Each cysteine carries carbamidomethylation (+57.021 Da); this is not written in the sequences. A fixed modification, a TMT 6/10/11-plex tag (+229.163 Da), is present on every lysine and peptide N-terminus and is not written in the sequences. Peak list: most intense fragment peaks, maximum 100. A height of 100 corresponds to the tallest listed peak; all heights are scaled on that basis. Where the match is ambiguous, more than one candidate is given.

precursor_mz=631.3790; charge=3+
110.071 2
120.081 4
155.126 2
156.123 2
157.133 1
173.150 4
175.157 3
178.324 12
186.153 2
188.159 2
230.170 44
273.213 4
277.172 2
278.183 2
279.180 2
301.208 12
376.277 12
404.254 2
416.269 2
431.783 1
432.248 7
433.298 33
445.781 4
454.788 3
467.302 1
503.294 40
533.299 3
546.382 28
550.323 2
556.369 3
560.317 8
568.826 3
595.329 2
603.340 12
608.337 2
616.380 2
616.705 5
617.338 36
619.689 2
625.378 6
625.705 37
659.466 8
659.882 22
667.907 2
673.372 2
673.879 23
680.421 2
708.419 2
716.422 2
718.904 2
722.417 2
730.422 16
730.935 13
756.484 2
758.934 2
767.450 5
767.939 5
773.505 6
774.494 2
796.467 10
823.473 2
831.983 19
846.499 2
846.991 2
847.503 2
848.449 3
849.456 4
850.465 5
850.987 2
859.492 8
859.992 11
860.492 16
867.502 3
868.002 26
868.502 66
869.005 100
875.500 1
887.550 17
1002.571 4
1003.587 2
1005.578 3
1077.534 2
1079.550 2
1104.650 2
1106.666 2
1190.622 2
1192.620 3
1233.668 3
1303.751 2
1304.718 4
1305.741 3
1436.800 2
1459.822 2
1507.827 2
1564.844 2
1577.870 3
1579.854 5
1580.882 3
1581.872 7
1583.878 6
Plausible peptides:
1. AMTKDNNLLGK: almost certain
PTMs: only the fixed ones | Calculated mass: 1891.1170 Da | Backbone bonds with an ion: 10 of 10
Labelled peaks: [(376.277, "y1"), (433.298, "y2"), (546.382, "y3"), (659.466, "y4"), (773.505, "y5"), (887.550, "y6"), (1002.571, "y7"), (680.421, "y8^2"), (796.467, "y10^2"), (301.208, "b1"), (432.248, "b2"), (533.299, "b3"), (445.781, "b4^2"), (1005.578, "b5"), (503.294, "b5^2"), (560.317, "b6^2"), (1233.668, "b7"), (617.338, "b7^2"), (673.879, "b8^2"), (730.422, "b9^2"), (758.934, "b10^2"), (416.269, "y2-NH3"), (756.484, "y5-NH3"), (608.337, "b7-H2O^2"), (273.213, "a1"), (404.254, "a2"), (625.378, "p-H2O^3"), (625.705, "p-NH3^3"), (230.170, "whole tag")]

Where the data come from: Sample source (organism): Homo sapiens. Sample conditions: material: cultured cells. Protein cleavage by trypsin. Instrument: Orbitrap Fusion Lumos; fragmentation: HCD.